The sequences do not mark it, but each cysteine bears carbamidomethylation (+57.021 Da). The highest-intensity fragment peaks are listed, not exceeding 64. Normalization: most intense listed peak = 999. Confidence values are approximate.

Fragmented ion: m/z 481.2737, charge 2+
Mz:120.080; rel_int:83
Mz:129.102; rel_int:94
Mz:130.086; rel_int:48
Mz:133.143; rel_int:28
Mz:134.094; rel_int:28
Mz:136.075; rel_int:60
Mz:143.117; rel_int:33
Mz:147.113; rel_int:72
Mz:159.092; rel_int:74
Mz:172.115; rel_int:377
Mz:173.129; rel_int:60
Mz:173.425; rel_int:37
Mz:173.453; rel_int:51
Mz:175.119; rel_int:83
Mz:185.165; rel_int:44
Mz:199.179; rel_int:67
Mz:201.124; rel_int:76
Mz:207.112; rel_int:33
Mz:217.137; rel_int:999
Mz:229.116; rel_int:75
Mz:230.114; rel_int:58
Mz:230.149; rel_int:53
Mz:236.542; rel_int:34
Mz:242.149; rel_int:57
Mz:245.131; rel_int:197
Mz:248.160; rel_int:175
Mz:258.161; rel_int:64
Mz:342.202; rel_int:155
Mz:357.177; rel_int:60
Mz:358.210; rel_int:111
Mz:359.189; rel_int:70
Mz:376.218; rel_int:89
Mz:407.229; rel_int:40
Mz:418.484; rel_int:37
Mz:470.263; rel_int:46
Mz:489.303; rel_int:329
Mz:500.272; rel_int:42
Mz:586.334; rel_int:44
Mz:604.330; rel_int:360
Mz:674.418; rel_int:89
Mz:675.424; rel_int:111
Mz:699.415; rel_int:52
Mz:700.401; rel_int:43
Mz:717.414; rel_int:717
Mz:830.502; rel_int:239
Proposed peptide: MLLDLQTK [secure, 99%]
Precursor error: +1.5 ppm; Share of listed intensity explained: 72%; Cleavages seen: 7 of 7; Source protein: Hyaluronan mediated motility receptor (HMMR, O75330); Location: 511-518; Organism: Homo sapiens; Neutral mass: 960.533 Da; Order not shown by the fragments: none
Peak assignments:
Mz:120.080; rel_int:83; ion:?
Mz:129.102; rel_int:94; ion:y1-H2O+
Mz:130.086; rel_int:48; ion:y1-NH3+
Mz:133.143; rel_int:28; ion:?
Mz:134.094; rel_int:28; ion:?
Mz:136.075; rel_int:60; ion:?
Mz:143.117; rel_int:33; ion:?
Mz:147.113; rel_int:72; ion:y1+
Mz:159.092; rel_int:74; ion:?
Mz:172.115; rel_int:377; ion:?
Mz:173.129; rel_int:60; ion:?
Mz:173.425; rel_int:37; ion:?
Mz:173.453; rel_int:51; ion:?
Mz:175.119; rel_int:83; ion:?
Mz:185.165; rel_int:44; ion:?
Mz:199.179; rel_int:67; ion:?
Mz:201.124; rel_int:76; ion:LD-CO internal
Mz:207.112; rel_int:33; ion:?
Mz:217.137; rel_int:999; ion:a2+
Mz:229.116; rel_int:75; ion:LD internal
Mz:230.114; rel_int:58; ion:QT internal
Mz:230.149; rel_int:53; ion:y2-H2O+
Mz:236.542; rel_int:34; ion:?
Mz:242.149; rel_int:57; ion:LQ internal
Mz:245.131; rel_int:197; ion:b2+
Mz:248.160; rel_int:175; ion:y2+
Mz:258.161; rel_int:64; ion:?
Mz:342.202; rel_int:155; ion:LLD internal
Mz:357.177; rel_int:60; ion:DLQ internal
Mz:358.210; rel_int:111; ion:y3-H2O+
Mz:359.189; rel_int:70; ion:y3-NH3+
Mz:376.218; rel_int:89; ion:y3+
Mz:407.229; rel_int:40; ion:?
Mz:418.484; rel_int:37; ion:?
Mz:470.263; rel_int:46; ion:LDLQ internal
Mz:489.303; rel_int:329; ion:y4+
Mz:500.272; rel_int:42; ion:?
Mz:586.334; rel_int:44; ion:?
Mz:604.330; rel_int:360; ion:y5+
Mz:674.418; rel_int:89; ion:?
Mz:675.424; rel_int:111; ion:?
Mz:699.415; rel_int:52; ion:?
Mz:700.401; rel_int:43; ion:?
Mz:717.414; rel_int:717; ion:y6+
Mz:830.502; rel_int:239; ion:y7+

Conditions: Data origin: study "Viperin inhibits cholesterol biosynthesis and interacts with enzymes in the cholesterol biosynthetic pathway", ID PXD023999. The sample was taken from Homo sapiens. Recorded for this sample: strain: HEK293T; material: cells; genotype: 3x-FLAG empty vector; treatment: anti-FLAG pull-down; extract: anti-FLAG immunoprecipitation. Protease: trypsin. Fragmentation by HCD; spectra measured on Orbitrap Fusion.